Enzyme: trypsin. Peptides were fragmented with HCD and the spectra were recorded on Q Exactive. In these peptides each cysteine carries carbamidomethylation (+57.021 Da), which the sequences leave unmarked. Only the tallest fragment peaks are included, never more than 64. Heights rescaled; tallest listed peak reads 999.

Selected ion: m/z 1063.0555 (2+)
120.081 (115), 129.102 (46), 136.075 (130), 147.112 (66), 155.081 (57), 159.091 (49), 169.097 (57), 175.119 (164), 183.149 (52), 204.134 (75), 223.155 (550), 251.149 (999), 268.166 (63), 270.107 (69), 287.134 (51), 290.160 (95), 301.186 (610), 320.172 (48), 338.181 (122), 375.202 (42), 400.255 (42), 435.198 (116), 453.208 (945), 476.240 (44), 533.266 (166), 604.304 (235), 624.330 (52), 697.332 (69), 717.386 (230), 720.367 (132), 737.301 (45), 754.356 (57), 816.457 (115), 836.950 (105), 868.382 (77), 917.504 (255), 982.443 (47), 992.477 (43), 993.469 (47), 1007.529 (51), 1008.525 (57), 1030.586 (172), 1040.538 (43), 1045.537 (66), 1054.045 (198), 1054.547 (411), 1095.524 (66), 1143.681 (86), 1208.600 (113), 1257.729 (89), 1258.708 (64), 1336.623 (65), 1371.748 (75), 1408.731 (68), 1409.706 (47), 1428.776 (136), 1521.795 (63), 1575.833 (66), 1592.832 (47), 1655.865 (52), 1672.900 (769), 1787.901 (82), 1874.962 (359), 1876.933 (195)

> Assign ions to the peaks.
120.081 = F immonium, 175.119 = y1, 223.155 = a2, 251.149 = b2, 287.134 = y2-NH3, 320.172 = b3-H2O, 338.181 = b3, 375.202 = y3, 435.198 = b4-H2O, 453.208 = b4, 476.240 = y4, 533.266 = y5, 604.304 = y6, 697.332 = b6, 717.386 = y7, 754.356 = b7, 816.457 = y8, 836.950 = y16²⁺, 868.382 = b8, 917.504 = y9, 982.443 = b9, 1030.586 = y10, 1054.045 = precursor-H2O²⁺, 1054.547 = precursor-NH3²⁺, 1095.524 = b10, 1143.681 = y11, 1208.600 = b11, 1257.729 = y12, 1371.748 = y13, 1408.731 = b13, 1428.776 = y14, 1521.795 = b14, 1575.833 = y15, 1592.832 = b15, 1655.865 = y16-NH3, 1672.900 = y16, 1787.901 = y17, 1874.962 = y18

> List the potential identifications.
HLSDPFGNNLLTVIAGTAER
Confidence: 0.99

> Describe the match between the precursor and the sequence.
Error in ppm: 0.0 (calculated m/z 1063.0555).